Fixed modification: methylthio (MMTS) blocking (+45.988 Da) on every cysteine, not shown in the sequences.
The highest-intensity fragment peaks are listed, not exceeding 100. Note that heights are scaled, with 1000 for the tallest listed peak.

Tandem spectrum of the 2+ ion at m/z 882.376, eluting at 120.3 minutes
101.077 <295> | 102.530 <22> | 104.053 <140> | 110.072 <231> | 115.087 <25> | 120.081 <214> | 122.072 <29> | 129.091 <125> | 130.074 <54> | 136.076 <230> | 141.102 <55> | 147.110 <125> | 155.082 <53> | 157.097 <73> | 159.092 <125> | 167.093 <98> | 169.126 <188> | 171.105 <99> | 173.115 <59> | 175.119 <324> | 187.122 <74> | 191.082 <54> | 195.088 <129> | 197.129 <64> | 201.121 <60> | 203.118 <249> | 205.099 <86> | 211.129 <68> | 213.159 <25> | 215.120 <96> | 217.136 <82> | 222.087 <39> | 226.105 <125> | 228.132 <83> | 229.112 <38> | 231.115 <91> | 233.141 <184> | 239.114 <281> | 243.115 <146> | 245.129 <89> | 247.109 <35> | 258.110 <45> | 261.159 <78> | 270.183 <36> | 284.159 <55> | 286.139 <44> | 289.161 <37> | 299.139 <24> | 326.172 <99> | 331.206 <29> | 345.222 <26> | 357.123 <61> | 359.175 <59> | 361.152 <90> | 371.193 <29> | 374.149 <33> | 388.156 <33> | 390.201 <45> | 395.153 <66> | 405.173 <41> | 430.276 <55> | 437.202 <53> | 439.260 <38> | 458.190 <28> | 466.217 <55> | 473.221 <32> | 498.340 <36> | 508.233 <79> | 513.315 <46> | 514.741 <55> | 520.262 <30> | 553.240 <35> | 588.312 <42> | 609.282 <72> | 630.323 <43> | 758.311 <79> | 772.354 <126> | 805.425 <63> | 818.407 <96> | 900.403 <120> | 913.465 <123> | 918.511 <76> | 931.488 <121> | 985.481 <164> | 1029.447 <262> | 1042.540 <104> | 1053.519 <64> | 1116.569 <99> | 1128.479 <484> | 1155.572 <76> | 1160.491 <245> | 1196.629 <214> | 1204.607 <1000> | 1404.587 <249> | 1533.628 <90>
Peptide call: MVQNMMEQYTAMMR - 99%
Modifications: none
Elemental formula: C71H118N20O22S5
Monoisotopic mass: 1762.7333 Da
Share of listed intensity explained: 23%
Taxon: Gallus gallus
Measured neutral mass: 1762.737 Da
Residues the ladder does not order: M1-V2
Labelled peaks: y1 = 175.119, y3 = 437.202, y4 = 508.233, y5 = 609.282, y6 = 772.354, y7 = 900.403, y8 = 1029.447, y9 = 1160.491, y12 = 1533.628, b2 = 231.115, b3 = 359.175, b4 = 473.221, y12-18(2+) = 758.311, a2 = 203.118, internal QNM = 374.149, imm(M) = 104.053, imm(Y) = 136.076

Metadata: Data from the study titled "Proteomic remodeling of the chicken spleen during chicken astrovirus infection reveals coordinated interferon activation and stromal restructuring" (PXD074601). This sample is of Gallus gallus origin. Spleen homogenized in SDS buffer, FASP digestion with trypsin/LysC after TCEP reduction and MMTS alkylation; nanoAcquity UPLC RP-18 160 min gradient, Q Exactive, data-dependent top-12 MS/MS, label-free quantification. Experimental condition: strain: specific-pathogen-free White Leghorn; material: spleen; time: 4 days post-infection. The peptides come from proteins digested with trypsin. The instrument in this experiment was Q Exactive.